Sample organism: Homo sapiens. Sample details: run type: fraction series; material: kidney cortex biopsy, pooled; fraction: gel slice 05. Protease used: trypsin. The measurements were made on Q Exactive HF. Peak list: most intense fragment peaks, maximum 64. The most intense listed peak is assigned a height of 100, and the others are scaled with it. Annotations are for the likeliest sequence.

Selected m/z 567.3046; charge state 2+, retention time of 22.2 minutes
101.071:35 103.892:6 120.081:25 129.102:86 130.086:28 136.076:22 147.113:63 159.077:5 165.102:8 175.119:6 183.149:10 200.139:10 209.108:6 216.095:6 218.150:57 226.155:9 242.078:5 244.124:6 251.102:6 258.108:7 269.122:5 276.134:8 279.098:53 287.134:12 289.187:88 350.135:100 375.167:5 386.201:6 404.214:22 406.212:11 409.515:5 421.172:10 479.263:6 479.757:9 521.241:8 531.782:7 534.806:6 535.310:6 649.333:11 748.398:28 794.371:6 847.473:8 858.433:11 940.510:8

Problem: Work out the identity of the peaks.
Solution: 129.102 is y1-H2O, 147.113 is y1, 101.071 is imm Q, 748.398 is y6, 130.086 is y1-NH3, 287.134 is b3, 406.212 is y3, 649.333 is y5, 479.757 is y8-NH3++, 847.473 is y7, 521.241 is y4, 531.782 is y9++, 386.201 is b4, 479.263 is y8-H2O++, 269.122 is b3-H2O, 159.077 is b2

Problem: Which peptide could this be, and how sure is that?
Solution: ASQVVKDC[+57.0215]VK
Match probability: 0.99

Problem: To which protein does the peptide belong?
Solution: Protein unc-13 homolog A (UNC13A, Q9UPW8), residues 992 to 1001 (other genes whose proteins hold it: 1).

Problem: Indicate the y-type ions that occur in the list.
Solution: y1, y3, y4, y5, y6, y7 and y9.